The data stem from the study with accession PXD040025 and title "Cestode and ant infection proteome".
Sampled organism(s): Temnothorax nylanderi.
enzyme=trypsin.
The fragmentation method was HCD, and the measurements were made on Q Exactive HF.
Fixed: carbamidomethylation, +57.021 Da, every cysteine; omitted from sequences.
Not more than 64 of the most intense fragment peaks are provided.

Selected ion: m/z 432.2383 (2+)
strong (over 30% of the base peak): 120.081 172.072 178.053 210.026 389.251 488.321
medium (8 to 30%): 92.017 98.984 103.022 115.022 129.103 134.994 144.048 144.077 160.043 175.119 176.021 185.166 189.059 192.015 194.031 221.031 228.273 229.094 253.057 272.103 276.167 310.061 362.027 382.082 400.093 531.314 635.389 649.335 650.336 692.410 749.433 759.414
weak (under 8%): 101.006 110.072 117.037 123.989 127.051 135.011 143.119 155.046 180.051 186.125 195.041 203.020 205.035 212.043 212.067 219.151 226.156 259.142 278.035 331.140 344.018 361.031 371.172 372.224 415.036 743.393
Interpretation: NGGFVLTR (90%)
Modified residues: none; Elemental formula: C38H62N12O11; Calculated monoisotopic mass: 862.4661 Da; Precursor error: -4.7 ppm; Intensity explained: 33%
What each peak is: 120.081: imm F, 144.077: a2, 155.046: b2-NH3, 172.072: b2, 175.119: y1, 212.067: b3-NH3, 229.094: b3, 259.142: y2-NH3, 276.167: y2, 372.224: y3-NH3, 389.251: y3, 488.321: y4, 635.389: y5, 692.410: y6, 749.433: y7